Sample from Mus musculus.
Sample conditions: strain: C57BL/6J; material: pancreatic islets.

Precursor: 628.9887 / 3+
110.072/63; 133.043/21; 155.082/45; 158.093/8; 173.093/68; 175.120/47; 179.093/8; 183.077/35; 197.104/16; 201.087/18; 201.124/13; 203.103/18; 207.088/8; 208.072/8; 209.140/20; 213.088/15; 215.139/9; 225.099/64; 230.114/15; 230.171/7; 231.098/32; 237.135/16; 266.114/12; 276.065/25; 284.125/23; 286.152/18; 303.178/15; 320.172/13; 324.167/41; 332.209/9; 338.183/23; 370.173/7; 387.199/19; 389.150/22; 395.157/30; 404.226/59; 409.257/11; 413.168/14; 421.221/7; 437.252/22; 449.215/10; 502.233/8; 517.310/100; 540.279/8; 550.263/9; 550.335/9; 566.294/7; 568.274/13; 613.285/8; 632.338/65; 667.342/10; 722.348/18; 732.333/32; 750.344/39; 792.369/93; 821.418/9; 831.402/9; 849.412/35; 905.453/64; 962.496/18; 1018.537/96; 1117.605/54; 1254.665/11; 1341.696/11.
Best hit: EATEISHVLLC[Carbamidomethyl]N[Deamidated]ITQR (confidence 0.99)
Modified residues: carbamidomethylation on C11 and deamidation on N12
Monoisotopic mass: 1883.9411 Da
Precursor mass error: +1.7 ppm
Cleavages seen: 12 of 15
Organism: Mus musculus
Marked peaks: {"y4": 517.310, "y8": 1018.537, "y6": 792.369, "a2": 173.093, "y5": 632.338, "internal SH": 225.099, "y7": 905.453, "imm(H)": 110.072, "y3": 404.226, "y9": 1117.605, "y1": 175.120, "internal SHV": 324.167, "b7-H2O": 750.344, "b8-H2O": 849.412, "b2-H2O": 183.077, "internal TE": 231.098, "internal C[Carbamidomethyl]N[Deamidated]": 276.065, "internal ISH": 338.183, "b3-H2O": 284.125, "internal LC[Carbamidomethyl]N[Deamidated]": 389.150, "internal ISHV": 437.252, "imm(C(cam))": 133.043, "internal HV-CO": 209.140, "y3-NH3": 387.199, "internal TE-CO": 203.103, "b2": 201.087, "y2-NH3": 286.152, "b9-H2O": 962.496, "internal SH-CO": 197.104, "internal HV": 237.135, "y2": 303.178, "internal TQ": 230.114, "internal TE-H2O": 213.088, "b4-H2O": 413.168, "internal ISH-H2O": 320.172, "internal IS": 201.124, "y11": 1341.696, "y10": 1254.665, "internal IT": 215.139, "internal LLC[Carbamidomethyl]N[Deamidated]": 502.233, "internal SH-H2O": 207.088, "b6-H2O": 613.285, "y1-NH3": 158.093}